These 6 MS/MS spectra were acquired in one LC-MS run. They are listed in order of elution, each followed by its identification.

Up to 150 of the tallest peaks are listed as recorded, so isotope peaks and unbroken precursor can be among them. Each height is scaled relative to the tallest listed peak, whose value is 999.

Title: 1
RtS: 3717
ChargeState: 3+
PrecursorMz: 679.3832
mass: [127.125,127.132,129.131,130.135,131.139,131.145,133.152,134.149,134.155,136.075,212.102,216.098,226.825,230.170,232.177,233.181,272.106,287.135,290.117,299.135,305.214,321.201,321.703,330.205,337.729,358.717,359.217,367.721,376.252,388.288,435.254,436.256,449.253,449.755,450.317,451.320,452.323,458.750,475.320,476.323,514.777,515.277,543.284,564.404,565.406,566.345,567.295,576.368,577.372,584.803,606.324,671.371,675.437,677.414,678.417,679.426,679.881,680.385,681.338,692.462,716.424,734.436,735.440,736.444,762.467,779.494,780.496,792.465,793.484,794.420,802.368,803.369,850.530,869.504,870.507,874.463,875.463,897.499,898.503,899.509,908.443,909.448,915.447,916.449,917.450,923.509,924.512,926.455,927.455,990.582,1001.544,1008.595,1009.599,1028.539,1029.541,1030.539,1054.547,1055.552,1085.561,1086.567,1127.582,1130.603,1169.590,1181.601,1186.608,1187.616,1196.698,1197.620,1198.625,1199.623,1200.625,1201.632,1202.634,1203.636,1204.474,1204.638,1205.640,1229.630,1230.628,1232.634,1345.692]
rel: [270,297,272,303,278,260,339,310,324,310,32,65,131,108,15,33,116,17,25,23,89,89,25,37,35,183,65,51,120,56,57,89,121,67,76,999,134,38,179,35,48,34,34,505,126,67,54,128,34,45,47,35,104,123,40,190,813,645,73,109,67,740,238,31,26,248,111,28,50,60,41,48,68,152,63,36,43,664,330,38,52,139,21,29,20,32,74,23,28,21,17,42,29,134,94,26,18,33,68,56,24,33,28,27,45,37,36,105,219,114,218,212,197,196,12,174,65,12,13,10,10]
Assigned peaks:
451.320: y1 +K(+304.21)
564.404: y2 +I
692.462: y3 +Q
779.494: y4 +S
850.530: y5 +A
1008.595: y7 +GT
376.252: b1 +(+304.21)-A
475.320: b2 +V
576.368: b3 +T
677.414: b4 +T
734.436: b5 +G
897.499: b6 +Y
1028.539: b7 +M
1085.561: b8 +G
1186.608: b9 +T
675.437: y3-NH3
762.467: y4-NH3
990.582: y7-H2O
716.424: b5-H2O
869.504: a6
216.098: int. SQ
272.106: int. MGT-H2O
287.135: int. ASQ
290.117: int. MGT
136.075: immonium Y
305.214: cleaved tag
127.125: reporter ion
127.132: reporter ion
129.131: reporter ion
130.135: reporter ion
131.139: reporter ion
131.145: reporter ion
133.152: reporter ion
134.149: reporter ion
134.155: reporter ion
452.323: y1 isotope
476.323: b2 isotope
565.406: y2 isotope
577.372: b3 isotope
678.417: b4 isotope
735.440: b5 isotope
736.444: b5 2nd isotope
780.496: y4 isotope
870.507: a6 isotope
898.503: b6 isotope
899.509: b6 2nd isotope
1009.599: y7 isotope
1029.541: b7 isotope
1030.539: b7 2nd isotope
1086.567: b8 isotope
1187.616: b9 isotope
Best match: (+304.21)-AVTTGYMGTASQIK(+304.21)
Match probability: 99%
Formula: C77[13C]14H152N18[15N]4O27S
Matched intensity: 61%
Bond coverage: 13 of 13
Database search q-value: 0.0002
Neutral mass: 2035.128 Da

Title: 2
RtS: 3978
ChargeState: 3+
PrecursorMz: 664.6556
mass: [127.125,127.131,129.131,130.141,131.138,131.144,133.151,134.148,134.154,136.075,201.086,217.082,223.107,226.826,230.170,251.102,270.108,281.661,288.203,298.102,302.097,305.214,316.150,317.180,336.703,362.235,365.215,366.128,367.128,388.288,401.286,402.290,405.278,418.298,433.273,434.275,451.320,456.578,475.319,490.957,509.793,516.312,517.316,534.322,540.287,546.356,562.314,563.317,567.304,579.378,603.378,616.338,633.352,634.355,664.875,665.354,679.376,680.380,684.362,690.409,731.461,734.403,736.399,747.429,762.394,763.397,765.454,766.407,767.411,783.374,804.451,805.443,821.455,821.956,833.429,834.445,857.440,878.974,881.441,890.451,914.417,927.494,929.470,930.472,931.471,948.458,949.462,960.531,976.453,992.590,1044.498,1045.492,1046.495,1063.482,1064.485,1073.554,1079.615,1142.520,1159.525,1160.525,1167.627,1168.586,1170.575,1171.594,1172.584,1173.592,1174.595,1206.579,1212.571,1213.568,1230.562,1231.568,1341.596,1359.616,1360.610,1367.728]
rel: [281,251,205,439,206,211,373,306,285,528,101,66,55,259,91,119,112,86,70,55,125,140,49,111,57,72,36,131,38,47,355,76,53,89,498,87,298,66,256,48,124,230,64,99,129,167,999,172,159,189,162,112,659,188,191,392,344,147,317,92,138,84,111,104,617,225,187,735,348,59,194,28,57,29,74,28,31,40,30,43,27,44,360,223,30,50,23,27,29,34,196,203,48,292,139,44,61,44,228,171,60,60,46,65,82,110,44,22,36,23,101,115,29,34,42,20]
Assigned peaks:
288.203: y2 +LR
401.286: y3 +L
516.312: y4 +D
679.376: y5 +Y
766.407: y6 +S
929.470: y7 +Y
1044.498: y8 +D
1159.525: y9 +D
1230.562: y10 +A
1359.616: y11 +E
433.273: b1 +(+304.21)-Q
562.314: b2 +E
633.352: b3 +A
762.394: b4 +E
833.429: b5 +A
948.458: b6 +D
1063.482: b7 +D
1341.596: y11-H2O
405.278: a1
534.322: a2
734.403: a4
201.086: int. EA
223.107: int. YS-CO
251.102: int. YS
302.097: int. ADD
366.128: int. DYS
136.075: immonium Y
305.214: cleaved tag
127.125: reporter ion
127.131: reporter ion
129.131: reporter ion
130.141: reporter ion
131.138: reporter ion
131.144: reporter ion
133.151: reporter ion
134.148: reporter ion
134.154: reporter ion
402.290: y3 isotope
434.275: b1 isotope
517.316: y4 isotope
563.317: b2 isotope
634.355: b3 isotope
680.380: y5 isotope
763.397: b4 isotope
767.411: y6 isotope
930.472: y7 isotope
931.471: y7 2nd isotope
949.462: b6 isotope
1045.492: y8 isotope
1046.495: y8 2nd isotope
1064.485: b7 isotope
1160.525: y9 isotope
1231.568: y10 isotope
1360.610: y11 isotope
Best match: (+304.21)-QEAEADDYSYDLLR
Match probability: 99%
Formula: C80[13C]7H131N19[15N]2O32
Matched intensity: 68%
Bond coverage: 12 of 13
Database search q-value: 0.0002
Neutral mass: 1990.945 Da
Probable co-eluting peptide: (+304.21)-GLAGSGGPDGITGPHSNIWQK(+304.21) (4+, m/z 665.11): y1 451.320, b2 475.319, b3 546.356, y2 579.378, b4 603.378, b5 690.409, b6 747.429, y3 765.454, b7 804.451, b10 1073.554, y6 1079.615

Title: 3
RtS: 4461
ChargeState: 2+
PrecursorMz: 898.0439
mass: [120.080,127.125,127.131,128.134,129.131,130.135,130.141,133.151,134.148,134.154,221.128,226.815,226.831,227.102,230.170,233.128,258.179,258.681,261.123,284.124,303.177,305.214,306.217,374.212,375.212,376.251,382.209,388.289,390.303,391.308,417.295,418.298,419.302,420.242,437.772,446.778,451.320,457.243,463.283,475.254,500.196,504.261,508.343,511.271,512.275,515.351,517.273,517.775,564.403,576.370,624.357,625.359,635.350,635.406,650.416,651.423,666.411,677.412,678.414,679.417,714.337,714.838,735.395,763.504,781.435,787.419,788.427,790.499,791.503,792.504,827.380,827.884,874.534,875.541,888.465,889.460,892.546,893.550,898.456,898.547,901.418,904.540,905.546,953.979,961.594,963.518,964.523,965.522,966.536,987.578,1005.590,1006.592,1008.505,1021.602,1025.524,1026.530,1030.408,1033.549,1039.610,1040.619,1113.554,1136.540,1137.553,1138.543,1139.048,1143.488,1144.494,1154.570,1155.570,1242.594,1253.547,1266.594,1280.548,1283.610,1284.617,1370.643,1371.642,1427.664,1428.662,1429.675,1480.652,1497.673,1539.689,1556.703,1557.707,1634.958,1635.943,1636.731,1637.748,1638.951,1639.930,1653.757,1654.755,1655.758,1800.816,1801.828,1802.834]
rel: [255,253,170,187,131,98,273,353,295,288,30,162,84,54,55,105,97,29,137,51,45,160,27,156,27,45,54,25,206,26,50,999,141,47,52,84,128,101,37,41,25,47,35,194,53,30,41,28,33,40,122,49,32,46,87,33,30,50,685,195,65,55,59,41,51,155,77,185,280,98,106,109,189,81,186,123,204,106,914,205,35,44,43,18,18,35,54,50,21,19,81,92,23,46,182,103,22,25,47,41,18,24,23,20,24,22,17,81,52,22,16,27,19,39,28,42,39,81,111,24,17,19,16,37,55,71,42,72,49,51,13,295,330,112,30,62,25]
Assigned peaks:
451.320: y1 +K(+304.21)
564.403: y2 +L
790.499: y4 +PE
376.251: b1 +(+304.21)-A
463.283: b2 +S
576.370: b3 +L
677.412: b4 +T
904.540: b6 +NL
1005.590: b7 +T
987.578: b7-H2O
305.214: cleaved tag
127.125: reporter ion
127.131: reporter ion
128.134: reporter ion
129.131: reporter ion
130.135: reporter ion
130.141: reporter ion
133.151: reporter ion
134.148: reporter ion
134.154: reporter ion
306.217: cleaved tag isotope
905.546: b6 isotope
1006.592: b7 isotope
Best match: (+304.21)-ASLTNLTPELK(+304.21)
Match probability: 90%
Formula: C68[13C]14H141N15[15N]4O24
Matched intensity: 22%
Bond coverage: 8 of 10
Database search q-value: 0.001
Neutral mass: 1794.073 Da
Probable co-eluting peptide: (+304.21)-LPYITFPEGSEEHTYLHAQR (3+, m/z 898.12): y2 303.177, y3 374.212, y4 511.271, b2 515.351, y5 624.357, b3 678.414, y6 787.419, b4 791.503, y7 888.465, b5 892.546, y8 1025.524, b6 1039.610, y9 1154.570, y10 1283.610, y11 1370.643, y12 1427.664, y13 1556.703, y14 1653.757, y15 1800.816

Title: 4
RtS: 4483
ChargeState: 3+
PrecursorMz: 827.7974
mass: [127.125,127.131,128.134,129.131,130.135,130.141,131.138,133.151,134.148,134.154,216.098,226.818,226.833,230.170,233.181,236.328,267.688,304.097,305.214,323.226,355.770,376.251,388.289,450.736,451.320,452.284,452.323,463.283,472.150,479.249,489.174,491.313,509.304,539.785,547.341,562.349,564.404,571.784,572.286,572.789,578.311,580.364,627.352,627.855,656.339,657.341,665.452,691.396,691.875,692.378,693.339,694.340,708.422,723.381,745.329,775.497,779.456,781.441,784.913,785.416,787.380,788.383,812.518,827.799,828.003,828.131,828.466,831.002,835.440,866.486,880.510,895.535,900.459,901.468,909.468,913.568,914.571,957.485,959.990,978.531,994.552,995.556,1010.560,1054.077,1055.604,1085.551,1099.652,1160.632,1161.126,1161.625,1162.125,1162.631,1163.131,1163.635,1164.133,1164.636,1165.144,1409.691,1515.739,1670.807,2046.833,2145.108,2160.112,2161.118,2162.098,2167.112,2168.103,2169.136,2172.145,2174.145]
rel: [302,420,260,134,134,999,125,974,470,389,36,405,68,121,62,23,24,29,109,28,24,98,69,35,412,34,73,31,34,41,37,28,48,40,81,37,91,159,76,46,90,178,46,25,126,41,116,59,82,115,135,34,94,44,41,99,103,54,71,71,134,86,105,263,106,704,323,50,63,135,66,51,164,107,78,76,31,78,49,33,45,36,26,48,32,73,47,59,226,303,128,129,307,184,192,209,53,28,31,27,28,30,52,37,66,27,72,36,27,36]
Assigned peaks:
451.320: y1 +K(+304.21)
564.404: y2 +L
665.452: y3 +T
812.518: y4 +F
913.568: y5 +T
1099.652: y6 +W
831.002: y8 2+ +K(+304.21)E
376.251: b1 +(+304.21)-A
463.283: b2 +S
578.311: b3 +D
693.339: b4 +D
627.352: b6 2+ +QK(+304.21)
691.875: b7 2+ +E
784.913: b8 2+ +W
835.440: b9 2+ +T
900.459: b10-NH3 2+
827.799: precursor 3+
305.214: cleaved tag
127.125: reporter ion
127.131: reporter ion
128.134: reporter ion
129.131: reporter ion
130.135: reporter ion
130.141: reporter ion
131.138: reporter ion
133.151: reporter ion
134.148: reporter ion
134.154: reporter ion
452.323: y1 isotope
627.855: b6 2+ isotope
692.378: b7 2+ isotope
694.340: b4 isotope
785.416: b8 2+ isotope
828.131: precursor 3+ isotope
828.466: precursor 3+ 2nd isotope
914.571: y5 isotope
Best match: (+304.21)-ASDDQK(+304.21)EWTFTLK(+304.21)
Match probability: 99%
Formula: C94[13C]21H180N20[15N]6O33
Matched intensity: 56%
Bond coverage: 12 of 12
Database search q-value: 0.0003
Neutral mass: 2480.370 Da

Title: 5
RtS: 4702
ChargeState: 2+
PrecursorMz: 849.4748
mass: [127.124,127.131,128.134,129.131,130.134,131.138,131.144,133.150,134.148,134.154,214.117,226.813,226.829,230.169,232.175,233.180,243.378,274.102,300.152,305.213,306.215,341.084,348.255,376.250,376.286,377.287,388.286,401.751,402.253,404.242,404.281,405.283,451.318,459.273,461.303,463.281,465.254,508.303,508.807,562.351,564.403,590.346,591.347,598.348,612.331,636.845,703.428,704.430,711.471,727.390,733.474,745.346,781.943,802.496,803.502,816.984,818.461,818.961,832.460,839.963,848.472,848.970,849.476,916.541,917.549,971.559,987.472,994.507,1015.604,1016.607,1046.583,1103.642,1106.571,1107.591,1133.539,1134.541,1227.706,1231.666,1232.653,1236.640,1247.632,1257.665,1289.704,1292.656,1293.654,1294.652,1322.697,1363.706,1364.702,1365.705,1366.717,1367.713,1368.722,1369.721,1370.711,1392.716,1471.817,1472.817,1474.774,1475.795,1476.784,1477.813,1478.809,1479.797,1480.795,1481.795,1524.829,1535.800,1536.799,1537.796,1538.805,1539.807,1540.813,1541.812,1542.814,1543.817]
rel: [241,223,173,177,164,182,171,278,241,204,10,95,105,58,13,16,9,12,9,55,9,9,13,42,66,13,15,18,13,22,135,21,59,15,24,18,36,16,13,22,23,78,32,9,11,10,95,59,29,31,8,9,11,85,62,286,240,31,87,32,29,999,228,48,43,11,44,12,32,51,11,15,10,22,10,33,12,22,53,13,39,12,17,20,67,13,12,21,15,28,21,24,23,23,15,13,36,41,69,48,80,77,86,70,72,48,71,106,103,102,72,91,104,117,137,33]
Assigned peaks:
451.318: y1 +K(+304.21)
564.403: y2 +L
711.471: y3 +F
971.559: y5 +ME
1322.697: y8 +SYT
376.250: b1 +(+304.21)-A
463.281: b2 +S
727.390: b4 +YT
987.472: b6 +ME
1134.541: b7 +F
1247.632: b8 +L
348.255: a1
598.348: a3
849.476: precursor 2+
305.213: cleaved tag
127.124: reporter ion
127.131: reporter ion
128.134: reporter ion
129.131: reporter ion
130.134: reporter ion
131.138: reporter ion
131.144: reporter ion
133.150: reporter ion
134.148: reporter ion
134.154: reporter ion
306.215: cleaved tag isotope
Best match: (+304.21)-ASYTMEFLK(+304.21)
Match probability: 90%
Formula: C66[13C]14H126N12[15N]4O21S
Matched intensity: 34%
Bond coverage: 6 of 8
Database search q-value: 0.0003
Neutral mass: 1696.935 Da

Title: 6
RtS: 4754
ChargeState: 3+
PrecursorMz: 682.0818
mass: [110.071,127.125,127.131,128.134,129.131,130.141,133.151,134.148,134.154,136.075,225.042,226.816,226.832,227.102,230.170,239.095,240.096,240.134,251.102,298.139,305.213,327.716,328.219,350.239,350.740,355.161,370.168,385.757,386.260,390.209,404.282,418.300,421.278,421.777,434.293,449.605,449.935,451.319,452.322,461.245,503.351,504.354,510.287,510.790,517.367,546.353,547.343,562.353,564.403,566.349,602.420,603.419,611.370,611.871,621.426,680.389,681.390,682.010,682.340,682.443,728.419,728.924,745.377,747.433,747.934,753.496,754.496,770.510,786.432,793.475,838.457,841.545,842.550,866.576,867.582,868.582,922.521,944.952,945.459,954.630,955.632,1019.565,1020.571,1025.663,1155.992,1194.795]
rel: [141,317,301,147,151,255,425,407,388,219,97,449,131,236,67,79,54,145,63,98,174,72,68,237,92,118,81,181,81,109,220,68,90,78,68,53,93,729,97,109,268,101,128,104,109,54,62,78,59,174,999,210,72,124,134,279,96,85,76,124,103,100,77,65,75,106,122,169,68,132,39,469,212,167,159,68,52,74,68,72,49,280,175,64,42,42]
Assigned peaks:
451.319: y1 +K(+304.21)
566.349: y2 +D
680.389: y3 +N
793.475: y4 +I
922.521: y5 +E
1019.565: y6 +P
510.287: y6 2+
404.282: b1 +(+304.21)-V
503.351: b2 +V
602.420: b3 +V
770.510: b5 +PA
841.545: b6 +A
954.630: b7 +I
1025.663: b8 +A
434.293: y1-NH3
227.102: int. PE
240.134: int. PAA
298.139: int. APE
305.213: cleaved tag
127.125: reporter ion
127.131: reporter ion
128.134: reporter ion
129.131: reporter ion
130.141: reporter ion
133.151: reporter ion
134.148: reporter ion
134.154: reporter ion
452.322: y1 isotope
504.354: b2 isotope
510.790: y6 2+ isotope
603.419: b3 isotope
681.390: y3 isotope
842.550: b6 isotope
955.632: b7 isotope
1020.571: y6 isotope
Best match: (+304.21)-VVVPAAIAPEINDK(+304.21)
Match probability: 99%
Formula: C81[13C]14H160N18[15N]4O26
Matched intensity: 61%
Bond coverage: 12 of 13
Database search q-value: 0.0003
Neutral mass: 2043.224 Da

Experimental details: The protease used was trypsin. Instrument for these spectra: Orbitrap Fusion Lumos.